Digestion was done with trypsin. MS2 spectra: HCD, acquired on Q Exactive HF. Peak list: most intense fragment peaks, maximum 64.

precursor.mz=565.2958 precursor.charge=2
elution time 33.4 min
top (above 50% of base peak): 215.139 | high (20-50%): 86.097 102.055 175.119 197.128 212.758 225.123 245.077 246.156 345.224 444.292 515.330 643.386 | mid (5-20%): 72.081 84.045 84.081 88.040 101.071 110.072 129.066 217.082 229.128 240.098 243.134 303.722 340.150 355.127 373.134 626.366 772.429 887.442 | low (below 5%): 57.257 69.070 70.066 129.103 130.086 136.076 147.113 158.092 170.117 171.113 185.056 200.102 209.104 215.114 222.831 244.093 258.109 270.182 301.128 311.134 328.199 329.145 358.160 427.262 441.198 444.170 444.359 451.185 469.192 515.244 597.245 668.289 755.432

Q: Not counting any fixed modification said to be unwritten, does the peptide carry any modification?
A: No modification to report.

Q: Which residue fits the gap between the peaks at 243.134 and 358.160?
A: A difference of 115.026 is observed; it matches aspartate (D), residue mass 115.027.

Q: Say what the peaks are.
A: a2+ (215.139) | y5+ (515.330) | y3+ (345.224) | L/I immonium (86.097) | y4+ (444.292) | DE internal (245.077) | y2+ (246.156) | a1+ (102.055) | y6+ (643.386) | b2-H2O+ (225.123) | y1+ (175.119) | b3-H2O+ (340.150) | D immonium (88.040) | E-H2O immonium (84.045) | V immonium (72.081) | DE-CO internal (217.082) | Q immonium (101.071) | b2+ (243.134) | y7+ (772.429) | DEQ internal (373.134) | y2-NH3+ (229.128) | y6-NH3+ (626.366) | DEQ-H2O internal (355.127) | EQ-H2O internal (240.098) | DEQA internal (444.170) | b4-H2O+ (469.192) | AV internal (171.113) | QA internal (200.102) | b3+ (358.160) | y3-NH3+ (328.199) | EQ internal (258.109) | y1-NH3+ (158.092) | b5-H2O+ (597.245) | AVV internal (270.182) | y4-NH3+ (427.262) | b6-H2O+ (668.289) | EQA-H2O internal (311.134) | EQA internal (329.145)

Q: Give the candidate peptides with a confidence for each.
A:
* EIDEQAVVAR (99%)

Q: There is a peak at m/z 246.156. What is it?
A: Ion y2+ is the peak at m/z 246.156: the last 2 residues (AR), charge 1+.

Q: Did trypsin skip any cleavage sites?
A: None present.

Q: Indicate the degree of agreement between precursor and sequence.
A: The calculated m/z is 565.2960, so the error is -0.4 ppm.